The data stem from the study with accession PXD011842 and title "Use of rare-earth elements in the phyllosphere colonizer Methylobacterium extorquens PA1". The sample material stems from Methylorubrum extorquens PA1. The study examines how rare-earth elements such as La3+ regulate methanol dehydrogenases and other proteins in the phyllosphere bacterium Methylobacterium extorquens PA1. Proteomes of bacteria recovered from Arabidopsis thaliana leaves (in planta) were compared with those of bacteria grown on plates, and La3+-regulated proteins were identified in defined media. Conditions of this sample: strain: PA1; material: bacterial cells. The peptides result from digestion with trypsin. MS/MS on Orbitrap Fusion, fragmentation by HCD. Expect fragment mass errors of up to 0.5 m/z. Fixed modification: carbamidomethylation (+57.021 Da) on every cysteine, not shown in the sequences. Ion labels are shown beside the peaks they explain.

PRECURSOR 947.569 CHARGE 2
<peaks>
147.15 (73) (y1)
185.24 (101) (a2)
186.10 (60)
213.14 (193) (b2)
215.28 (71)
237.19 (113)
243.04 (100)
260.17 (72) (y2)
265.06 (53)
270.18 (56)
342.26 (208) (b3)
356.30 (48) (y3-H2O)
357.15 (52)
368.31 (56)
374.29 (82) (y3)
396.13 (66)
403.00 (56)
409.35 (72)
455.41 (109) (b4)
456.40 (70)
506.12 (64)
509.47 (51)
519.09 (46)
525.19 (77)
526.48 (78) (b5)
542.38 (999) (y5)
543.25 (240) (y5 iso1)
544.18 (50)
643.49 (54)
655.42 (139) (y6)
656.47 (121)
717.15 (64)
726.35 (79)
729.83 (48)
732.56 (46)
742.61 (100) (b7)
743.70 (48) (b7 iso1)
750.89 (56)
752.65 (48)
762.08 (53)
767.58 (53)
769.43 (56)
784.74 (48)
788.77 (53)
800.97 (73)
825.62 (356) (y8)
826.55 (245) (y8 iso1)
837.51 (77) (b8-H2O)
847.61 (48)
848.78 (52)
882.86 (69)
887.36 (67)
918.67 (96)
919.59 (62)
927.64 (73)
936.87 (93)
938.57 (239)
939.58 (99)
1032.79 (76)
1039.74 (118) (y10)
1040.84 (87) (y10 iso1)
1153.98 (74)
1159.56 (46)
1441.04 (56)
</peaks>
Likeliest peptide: VIEIADTLTLGLLPANLK
Match confidence: 0.99
PTMs: none | Formula: C87H152N20O26 | Monoisotopic mass: 1893.1187 Da | Matched intensity: 52%